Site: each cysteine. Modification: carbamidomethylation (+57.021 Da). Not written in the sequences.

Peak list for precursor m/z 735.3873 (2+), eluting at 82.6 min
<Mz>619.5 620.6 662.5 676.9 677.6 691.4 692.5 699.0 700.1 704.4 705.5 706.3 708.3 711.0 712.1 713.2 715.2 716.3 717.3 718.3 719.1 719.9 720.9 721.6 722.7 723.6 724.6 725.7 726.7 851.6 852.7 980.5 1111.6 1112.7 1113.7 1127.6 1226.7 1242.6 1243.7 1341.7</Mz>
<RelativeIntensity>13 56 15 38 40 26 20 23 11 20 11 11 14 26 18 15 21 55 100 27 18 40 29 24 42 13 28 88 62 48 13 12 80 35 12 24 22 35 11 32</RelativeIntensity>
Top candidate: KVDFEPIFSYPK
Confidence in the match: 0.99
Could also be: none close
Elemental formula: C72H104N14O19
Precursor mass error: -0.1 ppm
Matched intensity: 23%
Backbone bonds with an ion: 7 of 11
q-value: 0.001
From protein: NAD-capped RNA hydrolase NPY1 (NPY1, P53164)
Location: 135-146
Neutral mass: 1468.760 Da
Order not fixed by the main ion series: I7-Y10, P11-K12
Peak annotations: 619.5 b5; 662.5 b11^2 or y11-18^2; 716.3 b6; 851.6 y7; 852.7 y7 13C; 980.5 y8; 1127.6 y9; 1226.7 b10; 1242.6 y10; 1243.7 y10 13C; 1341.7 y11

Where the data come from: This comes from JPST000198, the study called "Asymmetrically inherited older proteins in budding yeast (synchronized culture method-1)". The analysed material came from Saccharomyces cerevisiae. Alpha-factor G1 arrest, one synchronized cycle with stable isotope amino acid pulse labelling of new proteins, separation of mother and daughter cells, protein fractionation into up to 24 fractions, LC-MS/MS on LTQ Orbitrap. Recorded for this sample: material: mother cells; treatment: alpha-factor synchronization; time: one cell cycle after G1 release; fraction: fraction 12. Enzymatic digestion was performed using trypsin. Data were collected on LTQ Orbitrap. Fragment masses are of low resolution, good to about 0.5 m/z.